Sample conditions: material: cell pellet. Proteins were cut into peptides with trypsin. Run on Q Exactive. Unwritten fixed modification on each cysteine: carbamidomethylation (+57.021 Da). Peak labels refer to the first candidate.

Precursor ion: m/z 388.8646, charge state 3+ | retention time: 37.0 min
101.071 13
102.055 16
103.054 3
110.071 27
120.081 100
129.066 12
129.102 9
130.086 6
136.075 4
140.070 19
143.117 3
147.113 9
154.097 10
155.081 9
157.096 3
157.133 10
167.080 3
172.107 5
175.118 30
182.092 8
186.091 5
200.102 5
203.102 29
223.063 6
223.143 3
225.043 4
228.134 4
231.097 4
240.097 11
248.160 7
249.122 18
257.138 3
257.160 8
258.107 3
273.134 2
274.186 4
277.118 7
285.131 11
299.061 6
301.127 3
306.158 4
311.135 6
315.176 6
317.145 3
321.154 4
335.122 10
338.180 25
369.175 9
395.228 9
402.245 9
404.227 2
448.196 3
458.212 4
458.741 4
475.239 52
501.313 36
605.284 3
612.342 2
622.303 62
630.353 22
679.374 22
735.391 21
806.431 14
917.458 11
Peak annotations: immonium Q at 101.07; immonium E at 102.06; immonium H at 110.07; immonium F at 120.08; immonium Y at 136.08; int QA-CO at 172.11; y1 at 175.12; int QA at 200.10; a2 at 203.10; b2 at 231.10; int EQ-H2O at 240.10; int FH-CO at 257.14; int EQ at 258.11; int HY-CO at 273.13; int FH at 285.13; int HY at 301.13; y2-NH3 at 321.15; y2 at 338.18; int FHY at 448.20; y3-NH3 at 458.21; y3 at 475.24; y4-NH3 at 605.28; y4 at 622.30; y5 at 735.39; y6 at 806.43; y7-NH3 at 917.46
Ranked matches:
* TEQAIFHYR (confident)
Modified residues: none
Theoretical neutral mass: 1163.5724 Da
Mass error: -0.3 ppm
Intensity explained: 59%
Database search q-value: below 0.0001
Protein: Restriction endonuclease type IV Mrr domain-containing protein (HMPREF9195_01052, A0AA87NM58)
Stretches of unproven order: T1-E2